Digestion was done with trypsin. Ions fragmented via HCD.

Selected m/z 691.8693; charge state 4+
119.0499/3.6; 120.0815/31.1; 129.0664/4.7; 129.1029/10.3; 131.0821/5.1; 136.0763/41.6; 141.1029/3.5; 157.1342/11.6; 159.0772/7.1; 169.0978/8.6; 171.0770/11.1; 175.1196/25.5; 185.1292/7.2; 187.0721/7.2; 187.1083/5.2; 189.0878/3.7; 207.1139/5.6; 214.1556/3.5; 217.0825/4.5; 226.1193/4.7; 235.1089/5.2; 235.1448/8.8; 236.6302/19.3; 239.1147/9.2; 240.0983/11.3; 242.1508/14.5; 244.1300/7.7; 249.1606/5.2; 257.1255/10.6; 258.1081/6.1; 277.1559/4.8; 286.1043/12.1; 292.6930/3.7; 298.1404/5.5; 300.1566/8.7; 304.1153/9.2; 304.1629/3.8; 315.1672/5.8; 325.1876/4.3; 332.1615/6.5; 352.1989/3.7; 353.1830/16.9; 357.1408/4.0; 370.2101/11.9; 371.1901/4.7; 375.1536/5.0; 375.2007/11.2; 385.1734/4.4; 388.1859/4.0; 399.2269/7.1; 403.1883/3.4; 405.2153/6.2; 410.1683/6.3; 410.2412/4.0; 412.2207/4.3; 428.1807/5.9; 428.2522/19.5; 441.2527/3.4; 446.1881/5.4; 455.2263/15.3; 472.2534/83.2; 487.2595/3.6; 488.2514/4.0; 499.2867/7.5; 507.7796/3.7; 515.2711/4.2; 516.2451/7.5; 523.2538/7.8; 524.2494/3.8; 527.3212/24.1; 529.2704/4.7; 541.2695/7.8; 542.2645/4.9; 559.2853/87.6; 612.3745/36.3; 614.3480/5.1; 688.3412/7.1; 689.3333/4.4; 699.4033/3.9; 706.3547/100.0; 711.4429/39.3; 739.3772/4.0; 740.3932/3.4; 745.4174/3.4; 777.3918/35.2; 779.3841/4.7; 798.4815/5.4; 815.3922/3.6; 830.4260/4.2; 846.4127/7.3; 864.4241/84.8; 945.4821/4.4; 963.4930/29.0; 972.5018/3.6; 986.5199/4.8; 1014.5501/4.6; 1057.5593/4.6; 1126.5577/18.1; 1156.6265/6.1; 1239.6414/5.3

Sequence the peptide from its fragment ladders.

Neutral mass 2763.448 Da (precursor m/z 691.8693, 4+).

For the y series, read from the C-terminus and start from water plus a proton (19.018):
y1 175.1196: +156.1018 = R
y2 304.1629: +129.0433 = E
y3 375.2007: +71.0378 = A
y4 472.2534: +97.0527 = P
y5 559.2853: +87.0319 = S
y6 706.3547: +147.0694 = F
y7 777.3918: +71.0371 = A
y8 864.4241: +87.0323 = S
y9 963.4930: +99.0689 = V
y10 1126.5577: +163.0647 = Y
y11 1239.6414: +113.0837 = L/I
Step from the last y ion to MH+: 1524.81 = an unread stretch

b ladder, read from the N-terminal end, beginning with a proton (1.007):
b2 185.1292: +184.1219 = possibly A + L/I
b4 428.2522: +243.1230 = possibly D + K, or R + S
b5 499.2867: +71.0345 = A
b6 612.3745: +113.0878 = L/I
b7 711.4429: +99.0684 = V
b8 798.4815: +87.0386 = S
b10 1014.5501: +216.0686 = possibly D + T, or E + S
b12 1156.6265: +142.0764 = possibly A + A

Across the two ladders, b 1156.6265 to the complement of y 1239.6414: 369.19 = an unread stretch

These singly charged ions give only part of the sequence: [gap 184.1219][gap 243.1230]ALVS[gap 216.0686][gap 142.0764][gap 369.19]LYVSAFSPAER. L = Leu or Ile.

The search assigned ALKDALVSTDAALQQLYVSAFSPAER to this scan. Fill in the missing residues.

AL weighs 184.121, for the gap of 184.1219.
KD weighs 243.122, for the gap of 243.1230.
TD weighs 216.075, for the gap of 216.0686.
AA weighs 142.074, for the gap of 142.0764.
LQQ weighs 369.201, for the gap of 369.19.
Whole peptide: calculated 2763.444 Da, measured 2763.448.

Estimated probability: 0.99
Peak labels: imm(F) (120.0815) | internal SA-CO (131.0821) | imm(Y) (136.0763) | internal PA-CO (141.1029) | a2 (157.1342) | internal SA (159.0772) | internal PA (169.0978) | internal ST-H2O (171.0770) | y1 (175.1196) | b2 (185.1292) | internal DA (187.0721) | internal VS (187.1083) | internal ST (189.0878) | internal FS-CO (207.1139) | internal LQ-CO (214.1556) | internal TD (217.0825) | internal FS (235.1089) | y4 2+ (236.6302) | internal LQ (242.1508) | internal KD (244.1300) | internal LY-CO (249.1606) | internal QQ (257.1255) | internal DAA (258.1081) | internal LY (277.1559) | internal STD-H2O (286.1043) | internal PAE (298.1404) | internal DAL (300.1566) | internal STD (304.1153) | y2 (304.1629) | internal KDA (315.1672) | internal FSP (332.1615) | internal LQQ (370.2101) | internal STDA (375.1536) | y3 (375.2007) | internal SPAE (385.1734) | internal DALV (399.2269) | internal QLY (405.2153) | b4-H2O (410.2412) | b4 (428.2522) | y4-NH3 (455.2263) | y4 (472.2534) | b5 (499.2867) | b10 2+ (507.7796) | y5-H2O (541.2695) | y5-NH3 (542.2645) | y5 (559.2853) | b6 (612.3745) | y6-H2O (688.3412) | y6-NH3 (689.3333) | y6 (706.3547) | b7 (711.4429) | y13-H2O 2+ (739.3772) | y7 (777.3918) | b8 (798.4815) | y8-H2O (846.4127) | y8 (864.4241) | y9-H2O (945.4821) | y9 (963.4930) | b10 (1014.5501) | y10 (1126.5577) | b12 (1156.6265) | y11 (1239.6414)